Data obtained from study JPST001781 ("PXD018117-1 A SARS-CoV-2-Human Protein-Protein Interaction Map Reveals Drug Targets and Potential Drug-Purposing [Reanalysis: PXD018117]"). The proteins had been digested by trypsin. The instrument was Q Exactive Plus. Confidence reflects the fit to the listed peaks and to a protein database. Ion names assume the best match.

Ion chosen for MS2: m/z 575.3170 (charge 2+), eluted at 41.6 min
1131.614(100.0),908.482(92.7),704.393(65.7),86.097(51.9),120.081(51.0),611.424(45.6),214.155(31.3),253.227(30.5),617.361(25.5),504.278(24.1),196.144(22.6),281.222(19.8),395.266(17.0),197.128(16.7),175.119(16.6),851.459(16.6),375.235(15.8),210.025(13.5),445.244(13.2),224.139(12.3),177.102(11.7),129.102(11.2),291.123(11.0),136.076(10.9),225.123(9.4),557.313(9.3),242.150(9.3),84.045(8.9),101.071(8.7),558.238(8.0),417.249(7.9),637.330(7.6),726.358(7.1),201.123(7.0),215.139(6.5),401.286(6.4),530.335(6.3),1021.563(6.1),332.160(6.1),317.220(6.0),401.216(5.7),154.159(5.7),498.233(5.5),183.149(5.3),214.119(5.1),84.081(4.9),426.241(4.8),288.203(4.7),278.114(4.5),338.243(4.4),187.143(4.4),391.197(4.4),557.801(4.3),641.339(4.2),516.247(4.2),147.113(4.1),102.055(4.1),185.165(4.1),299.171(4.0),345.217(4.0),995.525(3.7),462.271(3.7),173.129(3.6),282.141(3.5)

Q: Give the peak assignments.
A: 175.119 is y1 +R; 288.203 is y2 +I; 375.235 is y3 +S; 504.278 is y4 +E; 617.361 is y5 +L; 704.393 is y6 +S; 851.459 is y7 +F; 908.482 is y8 +G; 1021.563 is y9 +L; 242.150 is b2 +QL; 299.171 is b3 +G; 224.139 is b2-H2O; 225.123 is b2-NH3; 516.247 is b5-NH3; 101.071 is a1; 214.155 is a2; 173.129 is internal SL-CO; 201.123 is internal SL; 84.045 is imm. E-H2O; 86.097 is imm. L/I; 102.055 is imm. E; 120.081 is imm. F

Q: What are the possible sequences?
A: QLGFSLESIR - 99%

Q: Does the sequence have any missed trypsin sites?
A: No missed sites.

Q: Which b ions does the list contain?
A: b2 and b3.

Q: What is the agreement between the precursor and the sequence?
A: theoretical_mz=575.3168; error=+0.4 ppm.